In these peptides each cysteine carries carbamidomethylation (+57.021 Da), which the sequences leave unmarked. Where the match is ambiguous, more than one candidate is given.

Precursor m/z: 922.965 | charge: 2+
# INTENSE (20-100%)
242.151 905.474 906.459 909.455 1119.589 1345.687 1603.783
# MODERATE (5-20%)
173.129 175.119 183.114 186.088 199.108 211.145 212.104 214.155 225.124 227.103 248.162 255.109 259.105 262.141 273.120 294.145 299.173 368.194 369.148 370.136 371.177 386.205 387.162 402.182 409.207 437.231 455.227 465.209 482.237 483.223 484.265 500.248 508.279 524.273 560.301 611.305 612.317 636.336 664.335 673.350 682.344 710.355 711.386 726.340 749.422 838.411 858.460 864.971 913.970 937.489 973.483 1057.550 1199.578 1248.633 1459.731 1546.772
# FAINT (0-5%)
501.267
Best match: IQGSNPEPICLQVFDK, 99%
Theoretical neutral mass: 1843.9138 Da
Bond coverage: 12 of 15
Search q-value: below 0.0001
Protein match: DUF4773 domain-containing protein (A0A8R2AL30)
Position in protein: 95-110
Order not fixed by the main ion series: I1-Q2, P8-I9, D15-K16
Fragment ions:
* 262.141 = y2
* 409.207 = y3
* 508.279 = y4
* 636.336 = y5
* 749.422 = y6
* 909.455 = y7
* 1119.589 = y9
* 560.301 = y9(2+)
* 1248.633 = y10
* 1345.687 = y11
* 673.350 = y11(2+)
* 1459.731 = y12
* 1546.772 = y13
* 1603.783 = y14
* 242.151 = b2
* 299.173 = b3
* 386.205 = b4
* 500.248 = b5
* 726.340 = b7
* 664.335 = y11-18(2+)
* 225.124 = b2-17
* 368.194 = b4-18
* 482.237 = b5-18
* 483.223 = b5-17
* 214.155 = a2
* 913.970 = precursor-18(2+)
* 186.088 = QG internal
* 199.108 = PE-28 internal
* 211.145 = PI internal
* 212.104 = NP internal
* 227.103 = PE internal
* 255.109 = QGS-18 internal
* 259.105 = GSN internal
* 273.120 = QGS internal
* 371.177 = PIC internal
* 387.162 = QGSN internal
* 402.182 = CLQ internal
* 612.317 = PICLQ internal
* 710.355 = PEPICL internal
* 711.386 = PICLQV internal

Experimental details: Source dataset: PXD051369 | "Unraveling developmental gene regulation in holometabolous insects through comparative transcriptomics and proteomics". The sample under study is from Bombyx mori. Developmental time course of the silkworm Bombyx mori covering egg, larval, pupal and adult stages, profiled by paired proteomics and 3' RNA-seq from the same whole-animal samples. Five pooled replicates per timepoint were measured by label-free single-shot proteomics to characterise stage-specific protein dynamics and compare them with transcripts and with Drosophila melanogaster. Experimental condition: material: whole animal; time: pupa, day 3 post-pupation; stage: pupa. The proteins were cleaved with trypsin. Recorded with HCD fragmentation (instrument: Orbitrap Exploris 480).